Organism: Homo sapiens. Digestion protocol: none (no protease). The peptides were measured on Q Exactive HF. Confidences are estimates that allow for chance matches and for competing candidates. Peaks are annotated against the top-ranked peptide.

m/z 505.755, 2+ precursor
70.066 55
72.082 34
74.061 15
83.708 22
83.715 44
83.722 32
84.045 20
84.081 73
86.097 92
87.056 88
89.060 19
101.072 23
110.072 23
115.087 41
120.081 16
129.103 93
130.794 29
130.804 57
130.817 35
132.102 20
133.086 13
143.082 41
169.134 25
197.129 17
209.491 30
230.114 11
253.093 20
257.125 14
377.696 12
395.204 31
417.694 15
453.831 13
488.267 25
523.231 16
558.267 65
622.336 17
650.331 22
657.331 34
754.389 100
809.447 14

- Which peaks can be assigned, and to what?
  y3: 395.204
y4: 558.267
y5: 657.331
y6: 754.389
y6^2: 377.696
b2: 143.082
b3: 257.125
a2: 115.087
imm(P): 70.066
imm(V): 72.082
imm(N): 87.056

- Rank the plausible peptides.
  1. AANPVYGRY (firm, 99%)

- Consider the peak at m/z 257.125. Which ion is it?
  m/z 257.125 represents b3, namely the first 3 residues (AAN), charge 1+.

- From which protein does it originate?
  DNA replication licensing factor MCM3 (MCM3, P25205), residues 451 to 459.

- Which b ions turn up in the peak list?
  b2 and b3.

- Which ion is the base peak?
  Assignment for m/z 754.389: y6, i.e. the last 6 residues (PVYGRY), charge 1+.